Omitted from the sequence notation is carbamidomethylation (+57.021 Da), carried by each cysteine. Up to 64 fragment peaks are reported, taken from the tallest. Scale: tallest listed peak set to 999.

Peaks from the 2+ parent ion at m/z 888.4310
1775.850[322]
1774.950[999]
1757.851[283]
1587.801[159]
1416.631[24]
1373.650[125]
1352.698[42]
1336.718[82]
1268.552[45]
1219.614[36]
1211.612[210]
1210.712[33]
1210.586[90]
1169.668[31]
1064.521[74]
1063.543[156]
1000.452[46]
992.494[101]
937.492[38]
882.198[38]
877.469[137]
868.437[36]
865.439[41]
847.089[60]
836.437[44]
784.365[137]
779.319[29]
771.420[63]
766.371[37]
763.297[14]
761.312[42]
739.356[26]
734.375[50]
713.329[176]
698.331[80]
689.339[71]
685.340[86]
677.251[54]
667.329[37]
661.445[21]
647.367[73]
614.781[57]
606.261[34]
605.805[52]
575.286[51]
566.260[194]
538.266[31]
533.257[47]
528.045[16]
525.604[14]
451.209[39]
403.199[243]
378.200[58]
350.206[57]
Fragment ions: y8 = 877.469 | y9 +D = 992.494 | y11 +FA = 1210.586 | y11(2+) = 605.805 | y12 +Y = 1373.650 | y13 +K[+86.0368] = 1587.801 | b3 +GMK[+86.0368] = 403.199 | b4 +Y = 566.260 | b5 +F = 713.329 | b6 +A = 784.365 | a4 = 538.266 | p = 1775.850
Peptide call: GMK[+86.0368]YFADDTQTALTK
How sure: uncertain, 40%
Also possible: nothing close

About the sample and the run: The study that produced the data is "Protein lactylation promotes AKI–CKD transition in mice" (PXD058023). Origin (species): Mus musculus. Experimental condition: material: kidney. Proteins were cut into peptides with trypsin. Run on timsTOF Pro. Charge deconvolution was applied to those fragments whose charge was readable.